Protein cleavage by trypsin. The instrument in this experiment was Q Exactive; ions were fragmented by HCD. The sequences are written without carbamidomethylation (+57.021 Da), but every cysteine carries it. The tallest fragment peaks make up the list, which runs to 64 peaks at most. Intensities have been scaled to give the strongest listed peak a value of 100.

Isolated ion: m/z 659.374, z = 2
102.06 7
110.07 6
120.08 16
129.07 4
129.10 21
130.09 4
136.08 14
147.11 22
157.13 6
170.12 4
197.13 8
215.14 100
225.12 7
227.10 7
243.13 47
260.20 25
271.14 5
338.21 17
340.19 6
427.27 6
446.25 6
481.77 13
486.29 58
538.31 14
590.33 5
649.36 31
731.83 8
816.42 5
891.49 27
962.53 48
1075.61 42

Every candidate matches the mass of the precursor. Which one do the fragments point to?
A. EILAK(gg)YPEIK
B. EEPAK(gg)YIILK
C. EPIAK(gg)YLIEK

Candidate A. The b and y ion matches total 11 for A, 2 for B and 4 for C.

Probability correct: 0.99
Ion assignments: [(147.11, "y1 +K"), (260.20, "y2 +I"), (486.29, "y4 +PE"), (649.36, "y5 +Y"), (891.49, "y6 +K(gg)"), (446.25, "y6^2+"), (962.53, "y7 +A"), (481.77, "y7^2+"), (1075.61, "y8 +L"), (538.31, "y8^2+"), (243.13, "b2 +EI"), (129.10, "y1-H2O"), (130.09, "y1-NH3"), (225.12, "b2-H2O"), (338.21, "b3-H2O"), (102.06, "a1"), (215.14, "a2"), (227.10, "internal-PE"), (340.19, "internal-PEI"), (427.27, "internal-LAK(gg)"), (136.08, "Imm-Y")]